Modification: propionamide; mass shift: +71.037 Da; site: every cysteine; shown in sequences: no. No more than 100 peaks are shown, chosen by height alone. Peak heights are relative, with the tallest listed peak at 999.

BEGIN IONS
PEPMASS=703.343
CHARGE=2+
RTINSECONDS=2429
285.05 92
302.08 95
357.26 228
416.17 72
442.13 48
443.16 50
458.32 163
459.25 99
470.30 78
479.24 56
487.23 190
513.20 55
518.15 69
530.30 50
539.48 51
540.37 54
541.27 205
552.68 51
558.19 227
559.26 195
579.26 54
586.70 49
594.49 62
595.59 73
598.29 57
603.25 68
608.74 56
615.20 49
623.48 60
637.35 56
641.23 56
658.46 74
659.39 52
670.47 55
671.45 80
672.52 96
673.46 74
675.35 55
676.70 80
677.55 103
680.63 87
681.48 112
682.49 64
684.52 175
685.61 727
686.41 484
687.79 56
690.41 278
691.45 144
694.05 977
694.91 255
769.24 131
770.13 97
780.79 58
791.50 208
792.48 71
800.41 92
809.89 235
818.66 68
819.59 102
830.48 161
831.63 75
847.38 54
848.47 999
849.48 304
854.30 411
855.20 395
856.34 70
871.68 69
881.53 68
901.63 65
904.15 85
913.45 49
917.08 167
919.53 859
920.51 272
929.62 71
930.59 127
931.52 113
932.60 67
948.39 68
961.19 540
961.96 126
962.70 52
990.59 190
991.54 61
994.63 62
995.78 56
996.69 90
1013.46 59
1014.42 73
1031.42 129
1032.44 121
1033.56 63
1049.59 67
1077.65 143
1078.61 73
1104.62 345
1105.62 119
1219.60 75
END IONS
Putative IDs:
#1 WDNAAGTMTTPLK (0.99)
Molecular formula: C61H96N16O20S; Share of listed intensity explained: 46%; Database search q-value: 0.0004; Precursor neutral mass: 1404.671 Da; Residues whose order the peaks leave open: P11-K13
Ions assigned: b2 (302.08), y3 (357.26), b3 (416.17), y4 (458.32), b4-NH3 (470.30), b4 (487.23), a5 (530.30), b5-NH3 (541.27), b5 (558.19), b6-NH3 (598.29), b6 (615.20), y6 (690.41), y6 13C (691.45), parent-H2O^2 (694.05), y7 (791.50), y7 13C (792.48), y8-H2O (830.48), y8-H2O 13C (831.63), b8 (847.38), y8 (848.47), y8 13C (849.48), y9 (919.53), y9 13C (920.51), b9 (948.39), y10 (990.59), y10 13C (991.54), b10-H2O (1031.42), b10 (1049.59), y11 (1104.62), y11 13C (1105.62), y12 (1219.60)

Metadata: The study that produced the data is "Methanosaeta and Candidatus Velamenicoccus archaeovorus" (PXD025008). The sample: run type: fraction series; organism: Methanosaeta and Candidatus Velamenicoccus archaeovorus (enrichment culture); material: cells; medium: methanogenic medium with limonene as carbon source; fraction: gel slice 10. The enzyme used for digestion was trypsin. Instrument and fragmentation method: LTQ Orbitrap Velos, CID. Expect fragment mass errors of up to 0.5 m/z.